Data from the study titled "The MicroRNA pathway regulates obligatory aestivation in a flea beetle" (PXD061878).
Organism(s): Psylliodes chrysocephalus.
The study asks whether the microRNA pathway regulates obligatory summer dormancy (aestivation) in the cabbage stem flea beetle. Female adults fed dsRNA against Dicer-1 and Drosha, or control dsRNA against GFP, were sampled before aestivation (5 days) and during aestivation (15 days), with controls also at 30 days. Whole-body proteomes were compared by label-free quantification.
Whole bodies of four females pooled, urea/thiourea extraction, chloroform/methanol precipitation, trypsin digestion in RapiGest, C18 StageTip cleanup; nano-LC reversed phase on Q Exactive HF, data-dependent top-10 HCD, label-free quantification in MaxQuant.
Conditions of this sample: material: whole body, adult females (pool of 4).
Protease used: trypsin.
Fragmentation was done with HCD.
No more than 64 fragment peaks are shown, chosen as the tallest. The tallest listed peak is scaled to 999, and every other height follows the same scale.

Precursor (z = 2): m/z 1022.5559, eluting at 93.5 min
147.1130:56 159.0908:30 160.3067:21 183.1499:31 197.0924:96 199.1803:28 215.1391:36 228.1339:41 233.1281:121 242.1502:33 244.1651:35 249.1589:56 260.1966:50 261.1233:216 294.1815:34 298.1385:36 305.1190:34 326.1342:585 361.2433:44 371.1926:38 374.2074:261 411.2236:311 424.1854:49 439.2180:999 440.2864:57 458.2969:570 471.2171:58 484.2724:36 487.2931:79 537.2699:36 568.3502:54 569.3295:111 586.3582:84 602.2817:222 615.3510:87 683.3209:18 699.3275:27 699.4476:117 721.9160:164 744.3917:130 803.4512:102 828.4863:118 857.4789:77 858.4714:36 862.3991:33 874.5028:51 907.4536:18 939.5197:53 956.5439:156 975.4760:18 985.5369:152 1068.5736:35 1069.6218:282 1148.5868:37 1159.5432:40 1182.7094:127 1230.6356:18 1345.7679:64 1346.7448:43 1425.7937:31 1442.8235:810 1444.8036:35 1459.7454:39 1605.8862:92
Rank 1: VN(-nh3)EIYPYLLQELQPTLK, probability 75%
Neutral mass: 2043.097 Da
Interpreted peaks: 147.11 y(1); 197.09 b(2); 215.14 TL internal; 233.13 YP-CO internal; 242.15 LQ internal; 260.20 y(2); 261.12 YP internal; 298.14 a(3); 326.13 b(3); 361.24 y(3); 371.19 LQE internal; 374.21 IYP internal; 411.22 a(4); 424.19 YPY internal; 439.22 b(4); 440.29 y(4)-H2O; 458.30 y(4); 484.27 LLQE internal; 487.29 PYLL internal; 537.27 IYPY internal; 568.35 y(5)-H2O; 569.33 y(5)-NH3; 586.36 y(5); 602.28 b(5); 615.35 PYLLQ internal; 699.33 b(6); 699.45 y(6); 721.92 y(12)^2; 744.39 PYLLQE internal; 803.45 y(13)^2; 828.49 y(7); 862.40 b(7); 939.52 y(8)-NH3; 956.54 y(8); 975.48 b(8); 1069.62 y(9); 1182.71 y(10); 1345.77 y(11); 1425.79 y(12)-NH3; 1442.82 y(12); 1605.89 y(13)